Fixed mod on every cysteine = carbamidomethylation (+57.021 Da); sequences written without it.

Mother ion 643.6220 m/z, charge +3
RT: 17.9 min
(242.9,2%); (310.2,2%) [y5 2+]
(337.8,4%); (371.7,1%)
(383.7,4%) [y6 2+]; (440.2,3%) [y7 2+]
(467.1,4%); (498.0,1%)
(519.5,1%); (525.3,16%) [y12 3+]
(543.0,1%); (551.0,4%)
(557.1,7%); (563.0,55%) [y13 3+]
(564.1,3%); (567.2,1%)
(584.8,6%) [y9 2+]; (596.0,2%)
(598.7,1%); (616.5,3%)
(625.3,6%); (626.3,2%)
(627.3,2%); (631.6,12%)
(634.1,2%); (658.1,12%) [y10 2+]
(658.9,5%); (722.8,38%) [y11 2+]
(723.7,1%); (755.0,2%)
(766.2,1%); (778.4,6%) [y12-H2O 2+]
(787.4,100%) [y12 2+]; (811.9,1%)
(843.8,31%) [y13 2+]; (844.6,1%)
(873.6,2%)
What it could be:
1) EIIEEM(ox)CEIM(ox)NSKDR - confident
Formula: C76H129N21O31S3
Calculated mass: 1927.8326 Da
Precursor error: +6.0 ppm
Intensity explained: 79%
Backbone bonds with an ion: 8 of 14
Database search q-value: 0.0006
Protein match: Purine operon repressor PurR (C8U37_10353, A0A2T5IPD0)
Residues: 82-96
Order taken from the database: E1-I2, C7-E8, N11-R15

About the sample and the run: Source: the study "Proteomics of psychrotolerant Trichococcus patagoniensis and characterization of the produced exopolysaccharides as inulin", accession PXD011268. Organism: Trichococcus patagoniensis. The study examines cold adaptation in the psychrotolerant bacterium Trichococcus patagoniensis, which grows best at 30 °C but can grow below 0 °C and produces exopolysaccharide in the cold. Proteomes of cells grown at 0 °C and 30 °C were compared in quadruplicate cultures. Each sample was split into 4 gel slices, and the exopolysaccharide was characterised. Experimental condition: strain: DSM 18806T; material: cells; treatment: growth at 30 °C; extract: French press lysate, in-gel tryptic digest; fraction: gel slice c. Protein cleavage by trypsin. Acquisition: CID on LTQ Orbitrap. Fragment m/z values are accurate only to about 0.5.